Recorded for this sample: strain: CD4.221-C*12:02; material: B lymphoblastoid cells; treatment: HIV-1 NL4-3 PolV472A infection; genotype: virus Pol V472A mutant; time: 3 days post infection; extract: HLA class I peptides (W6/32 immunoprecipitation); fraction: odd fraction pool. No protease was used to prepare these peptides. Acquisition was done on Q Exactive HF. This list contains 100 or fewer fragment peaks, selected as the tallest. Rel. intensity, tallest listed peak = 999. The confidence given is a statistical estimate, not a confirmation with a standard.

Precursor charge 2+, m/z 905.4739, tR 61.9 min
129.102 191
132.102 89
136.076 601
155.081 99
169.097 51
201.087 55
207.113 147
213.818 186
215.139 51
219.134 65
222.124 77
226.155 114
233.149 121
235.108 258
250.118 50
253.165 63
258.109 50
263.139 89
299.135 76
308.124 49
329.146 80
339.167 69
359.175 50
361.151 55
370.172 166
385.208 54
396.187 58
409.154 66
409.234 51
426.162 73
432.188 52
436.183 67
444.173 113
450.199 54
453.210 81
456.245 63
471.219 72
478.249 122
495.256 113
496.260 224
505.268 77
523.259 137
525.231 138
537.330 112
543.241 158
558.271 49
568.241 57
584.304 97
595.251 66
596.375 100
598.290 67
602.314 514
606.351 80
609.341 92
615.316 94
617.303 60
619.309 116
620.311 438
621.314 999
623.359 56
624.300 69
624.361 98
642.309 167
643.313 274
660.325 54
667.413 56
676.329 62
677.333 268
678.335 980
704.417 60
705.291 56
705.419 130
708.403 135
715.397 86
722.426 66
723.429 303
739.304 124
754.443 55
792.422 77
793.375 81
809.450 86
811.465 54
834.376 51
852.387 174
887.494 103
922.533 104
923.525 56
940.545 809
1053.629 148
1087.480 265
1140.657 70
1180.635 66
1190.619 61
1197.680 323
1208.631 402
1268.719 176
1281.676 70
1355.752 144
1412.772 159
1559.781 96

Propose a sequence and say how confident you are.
{"YAYGSAGSLPKIPSNATL": "99%"}

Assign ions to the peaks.
y1 (132.102), imm(Y) (136.076), a2 (207.113), y2-H2O (215.139), y2 (233.149), b2 (235.108), int. PSN (299.135), int. YGS (308.124), a3 (370.172), int. PSNAT (471.219), y6-H2O (584.304), b6-H2O (595.251), y6 (602.314), y7 (715.397), b8-H2O (739.304), b9-H2O (852.387), y9-H2O (922.533), y9-NH3 (923.525), y9 (940.545), y10 (1053.629), y11 (1140.657), a12 (1180.635), b12-H2O (1190.619), y12 (1197.680), b12 (1208.631), y13 (1268.719), y14 (1355.752), y15 (1412.772), b16-H2O (1559.781)

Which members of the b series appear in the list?
b2 and b12.